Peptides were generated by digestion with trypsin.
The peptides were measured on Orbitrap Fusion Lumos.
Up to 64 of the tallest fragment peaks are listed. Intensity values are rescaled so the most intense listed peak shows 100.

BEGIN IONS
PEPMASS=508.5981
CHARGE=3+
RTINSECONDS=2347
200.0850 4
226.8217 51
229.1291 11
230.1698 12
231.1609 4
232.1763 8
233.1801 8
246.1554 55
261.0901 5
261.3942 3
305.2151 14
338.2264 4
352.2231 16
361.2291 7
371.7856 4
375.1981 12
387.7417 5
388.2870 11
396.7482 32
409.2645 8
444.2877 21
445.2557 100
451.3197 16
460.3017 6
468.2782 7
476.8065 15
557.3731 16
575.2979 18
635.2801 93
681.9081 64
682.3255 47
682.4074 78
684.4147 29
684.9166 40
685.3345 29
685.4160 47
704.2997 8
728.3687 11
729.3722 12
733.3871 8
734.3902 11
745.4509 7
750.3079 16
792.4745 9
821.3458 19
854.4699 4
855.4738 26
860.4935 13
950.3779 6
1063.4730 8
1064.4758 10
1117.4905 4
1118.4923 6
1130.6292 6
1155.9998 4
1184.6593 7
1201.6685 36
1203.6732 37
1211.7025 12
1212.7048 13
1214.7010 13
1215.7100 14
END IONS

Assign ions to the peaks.
m/z 246.1554: y2
m/z 375.1981: y3
m/z 635.2801: y5
m/z 750.3079: y6
m/z 821.3458: y7
m/z 950.3779: y8
m/z 1063.4730: y9
m/z 231.1609: b1++
m/z 352.2231: b3++
m/z 387.7417: b4++
m/z 445.2557: b5++
m/z 575.2979: b7++
m/z 229.1291: y2-NH3
m/z 557.3731: b2-NH3
m/z 305.2151: whole tag
m/z 1064.4758: y9 isotope

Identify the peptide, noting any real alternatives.
[TMTpro]-RIEADMEEAR
Match probability: 99%

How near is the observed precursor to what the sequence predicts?
Theoretical m/z = 508.5984, thus error = -0.6 ppm.

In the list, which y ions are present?
y2, y3, y5, y6, y7, y8 and y9.

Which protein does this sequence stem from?
Disulfide interchange protein (Bd0789, Q6MPQ8), residues 213 to 222.

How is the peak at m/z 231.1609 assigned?
m/z 231.1609 represents b1++, namely the first residue (R), charge 2+.